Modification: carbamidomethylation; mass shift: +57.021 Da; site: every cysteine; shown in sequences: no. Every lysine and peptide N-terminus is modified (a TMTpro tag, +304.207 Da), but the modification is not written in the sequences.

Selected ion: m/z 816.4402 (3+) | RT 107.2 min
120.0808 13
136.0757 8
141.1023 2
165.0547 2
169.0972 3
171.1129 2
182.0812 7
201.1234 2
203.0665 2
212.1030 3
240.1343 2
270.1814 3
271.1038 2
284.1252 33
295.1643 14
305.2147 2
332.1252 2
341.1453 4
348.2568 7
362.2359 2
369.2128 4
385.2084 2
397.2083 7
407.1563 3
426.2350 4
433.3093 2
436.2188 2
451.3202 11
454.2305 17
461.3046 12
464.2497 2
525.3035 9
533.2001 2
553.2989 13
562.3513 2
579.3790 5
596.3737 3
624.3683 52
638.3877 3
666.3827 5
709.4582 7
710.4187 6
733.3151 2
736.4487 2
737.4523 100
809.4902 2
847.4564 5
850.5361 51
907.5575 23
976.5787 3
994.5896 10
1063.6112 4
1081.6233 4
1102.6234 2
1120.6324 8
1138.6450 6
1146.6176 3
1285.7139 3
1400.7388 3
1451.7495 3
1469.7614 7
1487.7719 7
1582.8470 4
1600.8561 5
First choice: GVYIIGSSGFDSIPADLGVLY
ID confidence: 0.99
Modifications: only the fixed ones; Chemical formula: C108[13C]7H176N22[15N]2O34; Explained intensity: 84%; Backbone bonds with an ion: 15 of 20; Protein's organism: Rattus norvegicus; Specificity: one end was not made by the enzyme; Residues the ladder does not order: P14-V19
Peaks accounted for: 120.08 imm F; 136.08 imm Y; 141.10 internal PA-CO; 169.10 internal PA; 171.11 internal IG; 182.08 y(1); 201.12 internal SI; 203.07 internal DS; 270.18 internal LGV; 284.13 internal PAD; 295.16 y(2); 305.21 cleaved tag; 362.24 b(1); 369.21 internal SIPA; 385.21 internal DLGV; 397.21 internal IPAD; 407.16 internal SGFD; 433.31 a(2); 454.23 internal PADLG; 461.30 b(2); 553.30 internal PADLGV; 596.37 a(3); 624.37 b(3); 709.46 a(4); 737.45 b(4); 847.46 y(8); 850.54 b(5); 907.56 b(6); 976.58 b(7)-H2O; 994.59 b(7); 1063.61 b(8)-H2O; 1081.62 b(8); 1120.63 b(9)-H2O; 1138.65 b(9); 1285.71 b(10); 1400.74 b(11); 1469.76 b(12)-H2O; 1487.77 b(12); 1582.85 b(13)-H2O; 1600.86 b(13)

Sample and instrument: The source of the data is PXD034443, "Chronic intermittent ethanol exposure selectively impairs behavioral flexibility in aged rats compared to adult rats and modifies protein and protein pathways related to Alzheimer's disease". The sample comes from Rattus norvegicus. Young adult (8 weeks) and aged (70 weeks) rats received ethanol or water by gavage every other day ten times, then were tested for spatial memory and behavioral flexibility. Hippocampal proteomes and phosphoproteomes were compared between ethanol- and water-treated rats within each age group using TMTpro multiplexing, with one plex per age group fractionated into many runs. The sample: material: hippocampus; time: aged (70 weeks old at start); tmt mix: ethanol gavage and water gavage rats; fraction: 7. Enzyme used for proteolysis: trypsin. Mass spectrometer used: Q Exactive HF.